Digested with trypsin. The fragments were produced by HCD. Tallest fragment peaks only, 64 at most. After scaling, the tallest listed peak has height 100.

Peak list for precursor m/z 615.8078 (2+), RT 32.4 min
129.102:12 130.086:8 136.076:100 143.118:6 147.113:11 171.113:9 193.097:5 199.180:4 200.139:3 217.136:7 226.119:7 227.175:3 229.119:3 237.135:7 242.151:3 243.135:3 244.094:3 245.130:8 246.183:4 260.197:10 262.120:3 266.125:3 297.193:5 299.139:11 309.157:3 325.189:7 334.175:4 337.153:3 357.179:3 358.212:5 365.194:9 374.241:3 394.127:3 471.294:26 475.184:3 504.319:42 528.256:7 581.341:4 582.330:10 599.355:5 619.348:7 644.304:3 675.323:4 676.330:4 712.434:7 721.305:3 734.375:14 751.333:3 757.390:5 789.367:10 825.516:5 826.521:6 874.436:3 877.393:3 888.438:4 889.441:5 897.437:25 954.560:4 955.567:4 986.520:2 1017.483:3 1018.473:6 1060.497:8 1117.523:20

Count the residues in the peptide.
The peptide is 10 residues long.

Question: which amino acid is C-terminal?
Lysine, K.

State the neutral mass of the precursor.
Using (m/z − 1.00728) × 2, the mass is 1229.601 Da.

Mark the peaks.
147.113 [y1]; 260.197 [y2]; 504.319 [y4]; 619.348 [y5]; 734.375 [y6]; 897.437 [y7]; 1060.497 [y8]; 1117.523 [y9]; 171.113 [b2]; 334.175 [b3]; 129.102 [y1-H2O]; 130.086 [y1-NH3]; 143.118 [a2]; 217.136 [internal-PF-CO]; 245.130 [internal-PF]; 358.212 [internal-PFL]; 394.127 [internal-YDD]; 475.184 [internal-DDPF]; 136.076 [immonium Y]

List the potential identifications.
LGYYDDPFLK
Probability correct: 0.99
Looks chimeric with: VHQYFNVELIQPGAVK [z=3] - 237.135 [b2]; 246.183 [y2]; 365.194 [b3]; 374.241 [y4]; 471.294 [y5]; 528.256 [b4]; 599.355 [y6]; 675.323 [b5]; 712.434 [y7]; 789.367 [b6]; 825.516 [y8]; 888.438 [b7]; 954.560 [y9]; 1017.483 [b8]